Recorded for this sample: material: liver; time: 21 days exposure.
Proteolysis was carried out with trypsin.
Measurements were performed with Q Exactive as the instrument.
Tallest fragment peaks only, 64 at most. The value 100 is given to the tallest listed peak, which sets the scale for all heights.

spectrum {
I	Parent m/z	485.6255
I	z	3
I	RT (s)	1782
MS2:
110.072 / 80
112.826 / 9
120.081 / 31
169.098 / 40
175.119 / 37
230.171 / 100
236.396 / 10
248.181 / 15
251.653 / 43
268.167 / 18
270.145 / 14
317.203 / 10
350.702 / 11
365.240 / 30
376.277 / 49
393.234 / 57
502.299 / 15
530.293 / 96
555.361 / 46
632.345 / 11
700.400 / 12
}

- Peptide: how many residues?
  Residues: 11.

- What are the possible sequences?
  (+229.16)-YHLGVTPAVIR (99%)

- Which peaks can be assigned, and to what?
  - y1, 175.119
- y5, 555.361
- b1, 393.234
- b2, 530.293
- b4, 700.400
- b4 2+, 350.702
- a1, 365.240
- a2, 502.299
- int PA, 169.098
- int PAV, 268.167
- int TPA, 270.145
- imm. H, 110.072
- tag ion, 230.171

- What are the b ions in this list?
  b1, b2 and b4.

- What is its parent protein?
  Tripeptidyl-peptidase 1 (tpp1, F8W2M8), residues 191 to 201.

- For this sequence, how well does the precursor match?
  Taking 485.6276 as the calculated m/z, the error equals -4.2 ppm.